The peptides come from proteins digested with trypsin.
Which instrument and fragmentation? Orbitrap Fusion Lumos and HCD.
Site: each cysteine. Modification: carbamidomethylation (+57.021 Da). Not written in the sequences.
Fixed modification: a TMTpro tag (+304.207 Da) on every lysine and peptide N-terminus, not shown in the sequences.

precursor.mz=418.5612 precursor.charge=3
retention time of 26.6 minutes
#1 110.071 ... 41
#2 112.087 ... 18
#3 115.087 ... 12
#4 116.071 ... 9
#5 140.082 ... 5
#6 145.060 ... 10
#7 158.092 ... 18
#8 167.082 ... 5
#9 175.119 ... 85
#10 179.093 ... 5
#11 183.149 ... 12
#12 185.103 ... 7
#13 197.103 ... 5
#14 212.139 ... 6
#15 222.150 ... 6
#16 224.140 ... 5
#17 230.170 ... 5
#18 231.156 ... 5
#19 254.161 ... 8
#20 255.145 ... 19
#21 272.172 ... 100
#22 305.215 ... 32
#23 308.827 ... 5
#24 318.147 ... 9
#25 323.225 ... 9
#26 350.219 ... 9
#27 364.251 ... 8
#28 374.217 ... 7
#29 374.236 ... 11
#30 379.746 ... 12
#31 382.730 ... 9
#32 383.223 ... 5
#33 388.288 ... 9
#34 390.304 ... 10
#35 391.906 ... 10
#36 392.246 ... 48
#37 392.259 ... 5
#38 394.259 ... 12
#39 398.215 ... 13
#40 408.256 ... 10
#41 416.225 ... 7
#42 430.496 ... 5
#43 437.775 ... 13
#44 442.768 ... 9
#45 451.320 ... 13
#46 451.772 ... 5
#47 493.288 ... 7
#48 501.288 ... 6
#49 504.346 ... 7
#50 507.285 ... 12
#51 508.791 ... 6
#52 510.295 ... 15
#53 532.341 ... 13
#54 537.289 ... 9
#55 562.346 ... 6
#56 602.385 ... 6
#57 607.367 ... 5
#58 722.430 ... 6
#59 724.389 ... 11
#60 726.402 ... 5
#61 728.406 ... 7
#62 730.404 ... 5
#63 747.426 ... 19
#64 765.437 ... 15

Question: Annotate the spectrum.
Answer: y1 +R at 175.119; y2 +P at 272.172; b1 +S at 392.246; b3 +PI at 602.385; b4++ +R at 379.746; b5++ +G at 408.256; y1-NH3 at 158.092; y2-H2O at 254.161; y2-NH3 at 255.145; y4-H3PO4 at 398.215; y7-H3PO4++ at 382.730; b6-H3PO4++ at 442.768; a1 at 364.251; immonium R-NH3 at 112.087; intact tag at 305.215

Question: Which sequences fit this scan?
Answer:
1) SPIRGS[Phospho]PR (confidence 0.99)

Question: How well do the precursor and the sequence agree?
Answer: Theoretical m/z = 418.5611, thus error = +0.3 ppm.